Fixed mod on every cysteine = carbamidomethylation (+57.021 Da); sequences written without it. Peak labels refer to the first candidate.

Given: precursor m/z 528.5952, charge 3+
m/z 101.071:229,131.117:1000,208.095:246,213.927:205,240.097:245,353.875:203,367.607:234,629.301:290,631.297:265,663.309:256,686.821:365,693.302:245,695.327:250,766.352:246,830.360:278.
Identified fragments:
| m/z | ion |
|---|---|
| 693.302 | y5 |
| 830.360 | y6 |
| 629.301 | y5-CH4SO |
| 663.309 | y10-NH3++ |
| 101.071 | imm Q |
Assignment: LQQQQKHENQM(ox)R - 0.60

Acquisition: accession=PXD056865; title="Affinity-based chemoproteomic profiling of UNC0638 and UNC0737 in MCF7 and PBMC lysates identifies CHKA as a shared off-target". In terms of species, the sample is from Homo sapiens. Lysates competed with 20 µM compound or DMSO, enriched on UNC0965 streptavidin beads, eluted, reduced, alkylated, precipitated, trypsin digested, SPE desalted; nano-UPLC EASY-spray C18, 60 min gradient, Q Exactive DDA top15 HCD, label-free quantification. Recorded for this sample: strain: peripheral blood mononuclear cells; material: whole cell lysate; extract: affinity pull-down on immobilised UNC0965 (biotinylated UNC0638). Protease for the digest: trypsin. Data acquired on Q Exactive. Charge deconvolution was applied to those fragments whose charge was readable.